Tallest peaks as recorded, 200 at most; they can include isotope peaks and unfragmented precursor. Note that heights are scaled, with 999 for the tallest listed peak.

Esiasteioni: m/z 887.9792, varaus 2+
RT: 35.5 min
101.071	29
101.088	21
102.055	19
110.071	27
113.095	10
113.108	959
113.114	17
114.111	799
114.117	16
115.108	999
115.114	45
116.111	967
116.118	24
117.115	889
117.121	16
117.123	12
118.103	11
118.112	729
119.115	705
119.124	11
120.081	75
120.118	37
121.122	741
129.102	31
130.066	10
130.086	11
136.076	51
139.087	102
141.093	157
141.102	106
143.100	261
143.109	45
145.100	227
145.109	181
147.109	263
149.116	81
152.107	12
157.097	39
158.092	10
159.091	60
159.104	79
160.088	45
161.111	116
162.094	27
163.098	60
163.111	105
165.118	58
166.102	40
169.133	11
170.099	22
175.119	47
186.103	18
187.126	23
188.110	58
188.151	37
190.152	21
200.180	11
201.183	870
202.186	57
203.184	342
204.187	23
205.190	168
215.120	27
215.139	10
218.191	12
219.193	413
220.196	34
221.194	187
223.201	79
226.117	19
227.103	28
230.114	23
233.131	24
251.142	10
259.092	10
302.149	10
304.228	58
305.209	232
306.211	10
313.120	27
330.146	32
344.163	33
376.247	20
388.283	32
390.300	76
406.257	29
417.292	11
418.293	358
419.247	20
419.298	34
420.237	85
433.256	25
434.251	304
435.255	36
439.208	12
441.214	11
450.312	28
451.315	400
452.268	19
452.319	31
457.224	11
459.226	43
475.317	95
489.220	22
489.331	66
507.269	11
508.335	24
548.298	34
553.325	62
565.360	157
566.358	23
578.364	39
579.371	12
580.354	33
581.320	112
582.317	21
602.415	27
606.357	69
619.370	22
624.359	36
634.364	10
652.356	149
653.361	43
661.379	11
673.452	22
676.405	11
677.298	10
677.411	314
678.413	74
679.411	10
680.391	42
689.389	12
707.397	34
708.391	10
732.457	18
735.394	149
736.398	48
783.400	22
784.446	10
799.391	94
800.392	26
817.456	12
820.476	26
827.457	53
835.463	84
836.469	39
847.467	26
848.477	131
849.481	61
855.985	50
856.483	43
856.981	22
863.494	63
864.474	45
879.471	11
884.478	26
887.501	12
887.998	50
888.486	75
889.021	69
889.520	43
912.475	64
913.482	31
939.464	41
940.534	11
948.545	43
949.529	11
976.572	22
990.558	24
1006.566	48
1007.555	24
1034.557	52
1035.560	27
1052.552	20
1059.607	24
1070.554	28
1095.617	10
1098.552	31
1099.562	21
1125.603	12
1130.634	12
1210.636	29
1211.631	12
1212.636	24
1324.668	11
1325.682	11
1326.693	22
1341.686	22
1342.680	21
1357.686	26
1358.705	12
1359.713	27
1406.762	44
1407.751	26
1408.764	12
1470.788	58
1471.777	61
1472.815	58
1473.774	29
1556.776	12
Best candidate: [iTRAQ8plex]-EFAM[Oxidation]LWPEK[iTRAQ8plex]
Assignment confidence: 0.99
Other possibilities: n/a
Monoisotopic mass: 1773.9585 Da
Error: -8.3 ppm
Bond coverage: 8 of 8
Protein: Alpha-1,4 glucan phosphorylase (MAE_20180, B0JXL3)
Position in protein: 474-482
Residues the ladder does not order: none
Assigned peaks:
| m/z | ion |
|---|---|
| 102.055 | Imm-E |
| 113.108 | tag reporter |
| 113.114 | tag reporter |
| 114.111 | tag reporter |
| 114.117 | tag reporter |
| 115.108 | tag reporter |
| 115.114 | tag reporter |
| 116.111 | tag reporter |
| 116.118 | tag reporter |
| 117.115 | tag reporter |
| 117.121 | tag reporter |
| 118.103 | tag reporter |
| 118.112 | tag reporter |
| 119.115 | tag reporter |
| 120.118 | tag reporter |
| 121.122 | tag reporter |
| 159.091 | Imm-W |
| 305.209 | tag ion |
| 306.211 | tag ion isotope |
| 406.257 | a1 |
| 434.251 | b1 |
| 435.255 | b1 isotope |
| 451.315 | y1 |
| 452.319 | y1 isotope |
| 553.325 | a2 |
| 580.354 | y2 |
| 581.320 | b2 |
| 624.359 | a3 |
| 652.356 | b3 |
| 653.361 | b3 isotope |
| 677.411 | y3 |
| 678.413 | y3 isotope |
| 679.411 | y3 2nd isotope |
| 735.394 | b4-CH4SO |
| 736.398 | b4-CH4SO isotope |
| 799.391 | b4 |
| 800.392 | b4 isotope |
| 848.477 | b5-CH4SO |
| 849.481 | b5-CH4SO isotope |
| 855.985 | precursor-CH4SO^2+ |
| 856.483 | precursor-CH4SO^2+ isotope |
| 856.981 | precursor-CH4SO^2+ 2nd isotope |
| 863.494 | y4 |
| 879.471 | precursor-NH3^2+ |
| 884.478 | a5 |
| 912.475 | b5 |
| 913.482 | b5 isotope |
| 976.572 | y5 |
| 1034.557 | b6-CH4SO |
| 1035.560 | b6-CH4SO isotope |
| 1059.607 | y6-CH4SO |
| 1070.554 | a6 |
| 1098.552 | b6 |
| 1099.562 | b6 isotope |

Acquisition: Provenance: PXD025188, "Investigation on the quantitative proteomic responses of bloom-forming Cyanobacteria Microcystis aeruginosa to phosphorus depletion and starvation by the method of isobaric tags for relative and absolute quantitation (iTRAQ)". The sample was prepared from Microcystis aeruginosa. Sample details: strain: FACHB-905; material: cells; medium: BG-11 with varied phosphorus; time: 7 days; mixed conditions: phosphorus 5.4 mg/L (2 replicates), 0.054 mg/L (3 replicates), 0 mg/L (3 replicates); fraction: SCX fraction 6. The protein sample was treated with trypsin for digestion. How were the spectra acquired? On Q Exactive HF, using HCD.